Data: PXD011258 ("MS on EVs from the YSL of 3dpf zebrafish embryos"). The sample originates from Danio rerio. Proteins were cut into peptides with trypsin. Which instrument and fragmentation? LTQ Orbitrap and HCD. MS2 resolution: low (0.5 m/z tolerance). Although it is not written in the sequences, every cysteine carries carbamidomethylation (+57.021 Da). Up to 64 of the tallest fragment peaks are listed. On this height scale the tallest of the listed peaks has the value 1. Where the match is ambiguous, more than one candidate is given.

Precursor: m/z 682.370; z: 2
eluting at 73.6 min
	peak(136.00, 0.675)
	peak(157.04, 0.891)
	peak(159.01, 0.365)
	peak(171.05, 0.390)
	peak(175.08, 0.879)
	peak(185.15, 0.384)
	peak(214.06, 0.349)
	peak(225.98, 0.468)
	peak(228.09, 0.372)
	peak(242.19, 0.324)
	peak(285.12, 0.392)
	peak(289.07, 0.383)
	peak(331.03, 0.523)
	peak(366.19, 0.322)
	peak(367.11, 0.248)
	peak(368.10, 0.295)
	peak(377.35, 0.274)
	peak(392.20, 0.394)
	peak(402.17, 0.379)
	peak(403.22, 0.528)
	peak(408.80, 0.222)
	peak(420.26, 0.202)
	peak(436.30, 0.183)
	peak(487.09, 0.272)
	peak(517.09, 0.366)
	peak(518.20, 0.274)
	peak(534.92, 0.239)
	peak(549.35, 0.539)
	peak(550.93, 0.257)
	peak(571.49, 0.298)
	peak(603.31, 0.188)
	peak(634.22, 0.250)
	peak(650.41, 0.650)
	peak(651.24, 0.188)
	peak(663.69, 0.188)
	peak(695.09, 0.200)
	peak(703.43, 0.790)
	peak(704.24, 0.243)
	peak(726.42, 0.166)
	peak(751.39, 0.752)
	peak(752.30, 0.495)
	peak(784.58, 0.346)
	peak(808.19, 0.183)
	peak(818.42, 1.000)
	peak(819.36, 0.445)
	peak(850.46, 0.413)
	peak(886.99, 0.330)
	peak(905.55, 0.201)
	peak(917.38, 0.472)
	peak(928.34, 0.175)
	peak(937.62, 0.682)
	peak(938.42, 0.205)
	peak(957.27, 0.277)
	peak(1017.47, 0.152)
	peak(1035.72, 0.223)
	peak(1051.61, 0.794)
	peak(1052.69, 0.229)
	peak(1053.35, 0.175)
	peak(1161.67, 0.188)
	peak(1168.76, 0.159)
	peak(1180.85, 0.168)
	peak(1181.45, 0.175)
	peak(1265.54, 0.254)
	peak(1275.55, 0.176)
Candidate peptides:
1) ALQNSVTTFLNR	firm
Chemical formula: C59H98N18O19 | Intensity explained: 33% | Bonds covered: 10 of 11 | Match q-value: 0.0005 | Observed mass: 1362.725 Da
Fragment ions:
157.04 a2 or y1-H2O
175.08 y1
1051.61 y9
751.39 y6
937.62 y8
650.41 y5
549.35 y4
850.46 y7
285.12 a3
185.15 b2
289.07 y2
402.17 y3
1052.69 y9 M+1
1161.67 a11 or y10-H2O
651.24 y5 M+1